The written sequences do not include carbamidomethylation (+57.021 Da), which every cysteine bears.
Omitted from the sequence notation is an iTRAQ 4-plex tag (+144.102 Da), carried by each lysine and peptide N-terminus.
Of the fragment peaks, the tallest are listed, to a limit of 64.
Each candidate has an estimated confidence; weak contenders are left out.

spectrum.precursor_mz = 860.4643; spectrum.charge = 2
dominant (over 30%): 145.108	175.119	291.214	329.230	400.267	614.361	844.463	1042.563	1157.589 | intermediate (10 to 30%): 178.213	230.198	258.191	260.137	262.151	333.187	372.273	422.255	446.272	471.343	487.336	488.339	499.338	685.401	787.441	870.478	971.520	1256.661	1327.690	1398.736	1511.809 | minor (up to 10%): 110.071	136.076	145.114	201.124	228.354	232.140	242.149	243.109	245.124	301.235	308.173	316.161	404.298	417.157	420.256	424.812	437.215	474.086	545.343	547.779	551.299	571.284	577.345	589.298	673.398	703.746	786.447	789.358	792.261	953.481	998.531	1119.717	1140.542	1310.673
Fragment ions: 175.119 y(1); 262.151 y(2); 333.187 y(3); 446.272 y(4); 545.343 y(5); 673.398 y(6); 787.441 y(7); 258.191 b(1); 329.230 b(2); 400.267 b(3); 499.338 b(4); 614.361 b(5); 685.401 b(6); 786.447 b(7); 245.124 y(2)-NH3; 316.161 y(3)-NH3; 870.478 y(8)-CH4SO; 971.520 y(9)-CH4SO; 1042.563 y(10)-CH4SO; 1157.589 y(11)-CH4SO; 1256.661 y(12)-CH4SO; 1327.690 y(13)-CH4SO; 1398.736 y(14)-CH4SO; 230.198 a(1); 301.235 a(2); 372.273 a(3); 471.343 a(4); 242.149 int(AAV); 243.109 int(NQ); 145.108 intact tag
ID: LAAVDATM(ox)NQVLASR
Confidence in the match: secure
Monoisotopic mass: 1718.9107 Da
Precursor mass error: +1.9 ppm
Matched intensity: 66%
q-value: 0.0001
Protein: Protein disulfide-isomerase A6 (Pdia6, Q3TML0)
Protein positions: 222-236
Organism: Mus musculus
Precursor neutral mass: 1718.914 Da
Residues whose order the peaks leave open: none

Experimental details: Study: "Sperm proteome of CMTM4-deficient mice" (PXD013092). The analysed material came from Mus musculus. Conditions of this sample: material: sperm; itraq mix: Cmtm4 knockout and wild type. Cleaved with trypsin. Recorded on Q Exactive.